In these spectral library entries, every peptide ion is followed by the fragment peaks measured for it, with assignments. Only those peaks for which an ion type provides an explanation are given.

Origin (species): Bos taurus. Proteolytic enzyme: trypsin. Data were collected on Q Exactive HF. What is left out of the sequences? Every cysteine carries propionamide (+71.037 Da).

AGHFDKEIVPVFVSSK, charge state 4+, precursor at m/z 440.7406
129.1025;39 [y1-H2O]
130.0861;21 [y1-NH3]
147.1128;34 [y1]
169.1335;34 [int. VP-CO]
197.1283;12 [int. VP]
216.1329;9 [y2-H2O]
219.1487;25 [int. VF-CO]
234.1452;38 [y2]
247.1431;11 [int. VF]
266.1231;17 [b3]
284.1594;10 [y5++]
321.1764;100 [y3]
402.2337;11 [y4-H2O]
420.2474;44 [y4]
449.7234;18 [b8++]
499.2574;26 [b9++]
528.2213;10 [b5]
547.7833;21 [b10++]
567.3087;68 [y5]
785.3561;11 [b7]
997.4919;12 [b9]
Probability correct: 0.99